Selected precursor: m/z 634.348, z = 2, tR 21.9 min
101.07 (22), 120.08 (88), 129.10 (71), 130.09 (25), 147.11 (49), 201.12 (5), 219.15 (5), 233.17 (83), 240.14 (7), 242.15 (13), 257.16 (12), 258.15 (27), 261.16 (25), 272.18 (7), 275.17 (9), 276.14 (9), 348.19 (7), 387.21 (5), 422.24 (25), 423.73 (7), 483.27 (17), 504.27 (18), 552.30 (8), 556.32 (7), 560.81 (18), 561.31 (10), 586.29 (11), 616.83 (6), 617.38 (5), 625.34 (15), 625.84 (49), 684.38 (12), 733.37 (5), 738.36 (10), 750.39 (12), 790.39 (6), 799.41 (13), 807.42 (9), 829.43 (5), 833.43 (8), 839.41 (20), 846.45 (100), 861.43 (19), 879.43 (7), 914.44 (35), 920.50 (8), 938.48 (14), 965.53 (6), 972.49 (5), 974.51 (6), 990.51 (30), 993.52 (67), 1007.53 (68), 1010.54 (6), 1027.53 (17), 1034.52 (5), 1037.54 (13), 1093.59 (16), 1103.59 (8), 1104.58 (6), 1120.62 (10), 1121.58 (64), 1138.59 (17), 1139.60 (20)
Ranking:
#1 FLSLRNDFQK: 99%
Modified residues: none
Matched intensity: 74%
From protein: Uncharacterized protein (DEACI_2922, A0A8S0W948)
Species: Acididesulfobacillus acetoxydans
Order not shown by the fragments: N6-D7
What each peak is: 101.07 -> immonium Q, 120.08 -> immonium F, 129.10 -> y1-H2O, 130.09 -> y1-NH3, 147.11 -> y1, 201.12 -> LS internal, 233.17 -> a2, 257.16 -> y2-H2O, 258.15 -> y2-NH3, 261.16 -> b2, 275.17 -> y2, 276.14 -> FQ internal, 348.19 -> b3, 422.24 -> y3, 423.73 -> b7++, 504.27 -> y8++, 552.30 -> y9-NH3++, 560.81 -> y9++, 617.38 -> b5, 625.34 -> p-H2O++, 625.84 -> p-NH3++, 790.39 -> y6-NH3, 807.42 -> y6, 829.43 -> b7-NH3, 846.45 -> b7, 920.50 -> y7, 965.53 -> a8, 990.51 -> y8-NH3, 993.52 -> b8, 1007.53 -> y8, 1093.59 -> a9, 1103.59 -> y9-NH3, 1120.62 -> y9, 1121.58 -> b9
Probably co-isolated: AGLLDDQGNLPR, charge 2, m/z 634.84; its peaks: 242.15 -> b3, 272.18 -> y2, 556.32 -> y5, 684.38 -> y6, 799.41 -> y7, 914.44 -> y8, 1027.53 -> y9

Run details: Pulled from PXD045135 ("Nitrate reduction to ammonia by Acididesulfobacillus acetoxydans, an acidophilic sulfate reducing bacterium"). Derived from Acididesulfobacillus acetoxydans. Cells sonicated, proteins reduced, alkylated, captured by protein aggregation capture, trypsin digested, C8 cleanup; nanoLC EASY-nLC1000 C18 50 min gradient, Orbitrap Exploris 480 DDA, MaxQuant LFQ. Sample conditions: strain: DSM 29876; material: cells; medium: anoxic basal medium with glycerol and yeast extract; time: mid-exponential phase; treatment: sulfate as electron acceptor (20 mM sulfate). The peptides result from digestion with trypsin. Instrument = Orbitrap Exploris 480; fragmentation = HCD.